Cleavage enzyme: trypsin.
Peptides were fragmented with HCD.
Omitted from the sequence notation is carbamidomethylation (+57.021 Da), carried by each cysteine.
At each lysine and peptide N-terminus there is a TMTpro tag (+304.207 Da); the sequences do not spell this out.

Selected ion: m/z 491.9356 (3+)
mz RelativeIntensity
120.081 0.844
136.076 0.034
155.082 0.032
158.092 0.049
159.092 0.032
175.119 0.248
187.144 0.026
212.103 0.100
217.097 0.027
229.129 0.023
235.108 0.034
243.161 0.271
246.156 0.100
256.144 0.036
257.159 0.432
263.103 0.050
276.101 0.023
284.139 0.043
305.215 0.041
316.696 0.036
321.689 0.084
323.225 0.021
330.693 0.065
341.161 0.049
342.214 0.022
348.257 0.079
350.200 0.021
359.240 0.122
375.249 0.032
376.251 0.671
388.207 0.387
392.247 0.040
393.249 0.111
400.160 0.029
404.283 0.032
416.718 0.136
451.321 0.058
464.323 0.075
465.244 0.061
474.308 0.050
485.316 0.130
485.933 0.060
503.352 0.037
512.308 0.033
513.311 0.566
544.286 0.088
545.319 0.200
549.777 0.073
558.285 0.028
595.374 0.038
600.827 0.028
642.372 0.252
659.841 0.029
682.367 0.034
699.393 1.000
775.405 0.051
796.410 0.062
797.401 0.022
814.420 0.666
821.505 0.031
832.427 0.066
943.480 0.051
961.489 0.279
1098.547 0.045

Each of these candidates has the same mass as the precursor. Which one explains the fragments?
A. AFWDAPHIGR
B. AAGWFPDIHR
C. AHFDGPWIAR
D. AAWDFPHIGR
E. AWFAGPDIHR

Answer: C (AHFDGPWIAR). Ion matches (b and y): 4 for A, 4 for B, 22 for C, 4 for D and 4 for E.

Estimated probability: 99%
Fragment matches: 175.119 y1+ +R | 246.156 y2+ +A | 359.240 y3+ +I | 545.319 y4+ +W | 642.372 y5+ +P | 321.689 y5++ | 699.393 y6+ +G | 350.200 y6++ | 814.420 y7+ +D | 961.489 y8+ +F | 1098.547 y9+ +H | 549.777 y9++ | 376.251 b1+ +A | 513.311 b2+ +H | 257.159 b2++ | 330.693 b3++ +F | 775.405 b4+ +D | 388.207 b4++ | 832.427 b5+ +G | 416.718 b5++ | 465.244 b6++ +P | 558.285 b7++ +W | 158.092 y1-NH3+ | 229.129 y2-NH3+ | 342.214 y3-NH3+ | 682.367 y6-NH3+ | 796.410 y7-H2O+ | 797.401 y7-NH3+ | 943.480 y8-H2O+ | 348.257 a1+ | 485.316 a2+ | 485.933 p-H2O+++ | 155.082 internal GP | 235.108 internal FD-CO | 256.144 internal PW-CO | 263.103 internal FD | 284.139 internal PW | 341.161 internal GPW | 400.160 internal HFD | 120.081 Imm-F | 159.092 Imm-W | 305.215 tag ion